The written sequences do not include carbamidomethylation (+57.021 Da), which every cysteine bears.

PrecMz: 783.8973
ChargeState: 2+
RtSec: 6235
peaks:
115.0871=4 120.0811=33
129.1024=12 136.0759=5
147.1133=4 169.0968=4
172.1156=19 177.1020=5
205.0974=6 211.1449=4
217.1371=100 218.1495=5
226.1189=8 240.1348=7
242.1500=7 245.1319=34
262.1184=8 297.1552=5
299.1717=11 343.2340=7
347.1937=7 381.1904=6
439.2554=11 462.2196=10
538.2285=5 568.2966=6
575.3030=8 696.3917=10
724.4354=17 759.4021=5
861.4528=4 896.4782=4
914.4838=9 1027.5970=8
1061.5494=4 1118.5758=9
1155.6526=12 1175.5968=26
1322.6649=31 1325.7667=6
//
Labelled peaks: 218.1495 = y(2) | 347.1937 = y(3) | 462.2196 = y(4) | 575.3030 = y(5) | 914.4838 = y(8) | 1061.5494 = y(9) | 1118.5758 = y(10) | 1175.5968 = y(11) | 1322.6649 = y(12) | 245.1319 = b(2) | 896.4782 = y(8)-H2O | 217.1371 = a(2) | 177.1020 = int(FG-CO) | 205.0974 = int(FG) | 211.1449 = int(PL) | 262.1184 = int(FGG) | 439.2554 = int(PLLD) | 568.2966 = int(PLLDE) | 696.3917 = int(PLLDEK) | 120.0811 = Imm-F
Best match: MIFGGFEPLLDEKA (0.99)
Modifications: none | Theoretical neutral mass: 1565.7800 Da | Precursor error: +0.1 ppm | Explained intensity: 68% | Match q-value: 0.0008 | Protein match: DUF1428 domain-containing protein (F7D13_04430, A0ABX6EET3) | Order taken from the database: M1-I2, E7-L9, K13-A14

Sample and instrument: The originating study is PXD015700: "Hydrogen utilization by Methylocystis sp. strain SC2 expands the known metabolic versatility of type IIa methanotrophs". Organism: Methylocystis hydrogenophila. Conditions of this sample: strain: SC2; material: cells. Protease used: trypsin. MS used: Q Exactive.